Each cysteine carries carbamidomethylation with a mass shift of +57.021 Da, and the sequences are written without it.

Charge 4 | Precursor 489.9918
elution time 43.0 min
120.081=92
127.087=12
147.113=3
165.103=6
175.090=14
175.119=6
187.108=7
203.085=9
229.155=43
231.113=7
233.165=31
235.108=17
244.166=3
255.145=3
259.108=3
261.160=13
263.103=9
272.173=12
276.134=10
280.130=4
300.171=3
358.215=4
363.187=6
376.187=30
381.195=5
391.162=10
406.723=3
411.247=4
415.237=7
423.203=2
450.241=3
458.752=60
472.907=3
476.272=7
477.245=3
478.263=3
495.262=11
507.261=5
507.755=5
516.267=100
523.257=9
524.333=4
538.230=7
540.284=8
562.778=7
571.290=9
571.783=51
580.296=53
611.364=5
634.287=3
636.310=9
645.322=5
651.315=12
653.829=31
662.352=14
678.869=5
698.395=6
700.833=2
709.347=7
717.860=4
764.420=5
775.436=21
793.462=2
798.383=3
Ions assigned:
| m/z | ion |
|---|---|
| 175.12 | y1 |
| 272.17 | y2 |
| 358.22 | y6++ |
| 415.24 | y7++ |
| 458.75 | y8++ |
| 516.27 | y9++ |
| 580.30 | y10++ |
| 653.83 | y11++ |
| 717.86 | y12++ |
| 261.16 | b2 |
| 376.19 | b3 |
| 523.26 | b4 |
| 651.32 | b5 |
| 798.38 | b6 |
| 255.15 | y2-NH3 |
| 411.25 | y3-NH3 |
| 524.33 | y4-NH3 |
| 611.36 | y5-NH3 |
| 698.40 | y6-NH3 |
| 406.72 | y7-NH3++ |
| 450.24 | y8-NH3++ |
| 507.26 | y9-H2O++ |
| 507.76 | y9-NH3++ |
| 571.29 | y10-H2O++ |
| 571.78 | y10-NH3++ |
| 645.32 | y11-NH3++ |
| 709.35 | y12-NH3++ |
| 634.29 | b5-NH3 |
| 233.17 | a2 |
| 495.26 | a4 |
| 235.11 | internal-DF-CO |
| 263.10 | internal-DF |
| 276.13 | internal-FQ |
| 391.16 | internal-DFQ |
| 423.20 | internal-FQF |
| 538.23 | internal-DFQF |
| 120.08 | imm F |
Call: FIDFQFQDSNSSLRPR
Conf.: 0.99
Formula: C87H129N25O27
Calculated mass: 1955.9490 Da
Error: -5.6 ppm
Intensity explained: 75%
Bonds covered: 11 of 15
Protein match: Lysophosphatidic acid receptor 4 (LPAR4, Q99677)
Protein positions: 6-21
Organism: Homo sapiens
Precursor neutral mass: 1955.938 Da
Residues the ladder does not order: F1-I2, S11-R14

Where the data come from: The origin of the sample is Homo sapiens. Protein cleavage by trypsin. Fragmentation: HCD.